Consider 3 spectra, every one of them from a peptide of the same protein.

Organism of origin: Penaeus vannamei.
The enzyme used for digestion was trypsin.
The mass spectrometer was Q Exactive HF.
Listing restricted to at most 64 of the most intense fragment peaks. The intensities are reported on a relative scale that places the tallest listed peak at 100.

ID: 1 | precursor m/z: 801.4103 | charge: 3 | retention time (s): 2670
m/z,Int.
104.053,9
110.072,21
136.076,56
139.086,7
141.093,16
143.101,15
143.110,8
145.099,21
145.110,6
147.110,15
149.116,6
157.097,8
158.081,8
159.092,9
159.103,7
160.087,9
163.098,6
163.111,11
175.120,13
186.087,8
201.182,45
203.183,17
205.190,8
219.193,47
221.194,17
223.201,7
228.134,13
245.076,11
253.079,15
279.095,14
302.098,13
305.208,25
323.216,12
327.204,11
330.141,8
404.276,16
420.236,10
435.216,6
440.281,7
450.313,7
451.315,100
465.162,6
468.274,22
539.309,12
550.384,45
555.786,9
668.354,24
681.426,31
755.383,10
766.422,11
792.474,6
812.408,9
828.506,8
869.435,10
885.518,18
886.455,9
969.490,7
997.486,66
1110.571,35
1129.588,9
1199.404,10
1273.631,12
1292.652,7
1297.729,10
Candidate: [iTRAQ8plex]-YAESGGQIYDEGFMVK[iTRAQ8plex]
Confidence: 99%
Identified fragments: 104.053 -> immonium M; 136.076 -> immonium Y; 186.087 -> int. GQ; 245.076 -> int. DE; 279.095 -> int. YD; 302.098 -> int. DEG; 330.141 -> int. SGGQ; 440.281 -> a1; 451.315 -> y1; 465.162 -> int. YDEG; 468.274 -> b1; 539.309 -> b2; 550.384 -> y2; 668.354 -> b3; 681.426 -> y3; 755.383 -> b4; 812.408 -> b5; 828.506 -> y4; 869.435 -> b6; 885.518 -> y5; 969.490 -> a7; 997.486 -> b7; 1110.571 -> b8; 1129.588 -> y7; 1273.631 -> b9; 1292.652 -> y8

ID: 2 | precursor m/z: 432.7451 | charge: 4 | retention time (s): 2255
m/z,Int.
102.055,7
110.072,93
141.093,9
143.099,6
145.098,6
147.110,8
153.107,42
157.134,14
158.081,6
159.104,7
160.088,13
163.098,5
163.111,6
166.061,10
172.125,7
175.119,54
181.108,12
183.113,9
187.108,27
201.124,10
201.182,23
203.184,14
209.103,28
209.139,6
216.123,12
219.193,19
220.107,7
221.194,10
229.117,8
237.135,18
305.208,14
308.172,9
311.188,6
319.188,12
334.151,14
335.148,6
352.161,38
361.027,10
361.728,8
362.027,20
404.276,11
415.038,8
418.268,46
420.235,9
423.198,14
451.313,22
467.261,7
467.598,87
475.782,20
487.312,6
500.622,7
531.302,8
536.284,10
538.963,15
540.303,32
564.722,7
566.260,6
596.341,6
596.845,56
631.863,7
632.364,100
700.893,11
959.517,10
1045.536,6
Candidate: LDVHAIEDLK[iTRAQ8plex]DR
Confidence: 99%
Identified fragments: 102.055 -> immonium E; 110.072 -> immonium H; 175.119 -> y1; 181.108 -> int. HA-CO; 201.124 -> a2; 209.103 -> int. HA; 209.139 -> int. VH-CO; 229.117 -> b2; 237.135 -> int. VH; 308.172 -> int. VHA; 352.161 -> int. DVH; 361.728 -> y3(2+); 418.268 -> y4(2+); 423.198 -> int. DVHA; 467.598 -> y9(3+); 475.782 -> y5(2+); 500.622 -> y10(3+); 531.302 -> y6-H2O(2+); 536.284 -> b5; 538.963 -> y11(3+); 540.303 -> y6(2+); 596.845 -> y7(2+); 632.364 -> y8(2+); 700.893 -> y9(2+)

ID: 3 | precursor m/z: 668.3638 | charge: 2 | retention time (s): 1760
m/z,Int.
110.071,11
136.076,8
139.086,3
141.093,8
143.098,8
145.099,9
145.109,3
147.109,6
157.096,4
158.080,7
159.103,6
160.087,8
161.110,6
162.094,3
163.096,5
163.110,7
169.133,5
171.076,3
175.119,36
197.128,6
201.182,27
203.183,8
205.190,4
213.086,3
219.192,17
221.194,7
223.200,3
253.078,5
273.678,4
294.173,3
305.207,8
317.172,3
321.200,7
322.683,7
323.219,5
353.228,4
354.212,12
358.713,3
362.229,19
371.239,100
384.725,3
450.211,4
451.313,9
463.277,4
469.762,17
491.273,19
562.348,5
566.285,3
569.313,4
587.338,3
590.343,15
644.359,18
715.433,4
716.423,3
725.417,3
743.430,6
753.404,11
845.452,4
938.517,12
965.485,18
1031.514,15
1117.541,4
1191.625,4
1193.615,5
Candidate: [iTRAQ8plex]-GEVYPDPVR
Confidence: 98%
Identified fragments: 136.076 -> immonium Y; 169.133 -> int. PV-CO; 175.119 -> y1; 197.128 -> int. PV; 213.086 -> int. PD; 353.228 -> y3-H2O; 354.212 -> y3-NH3; 362.229 -> b1; 371.239 -> y3; 463.277 -> a2; 491.273 -> b2; 562.348 -> a3; 566.285 -> y5-NH3; 590.343 -> b3; 753.404 -> b4; 845.452 -> y7; 965.485 -> b6

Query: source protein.
Alanine--tRNA ligase (C7M84_024675, A0A3R7PZK5).

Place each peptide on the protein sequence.
LDVHAIEDLKDR (495-506), YAESGGQIYDEGFMVK (567-582), GEVYPDPVR (717-725).

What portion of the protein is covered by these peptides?
covered=37; length=1233 residues; coverage=3%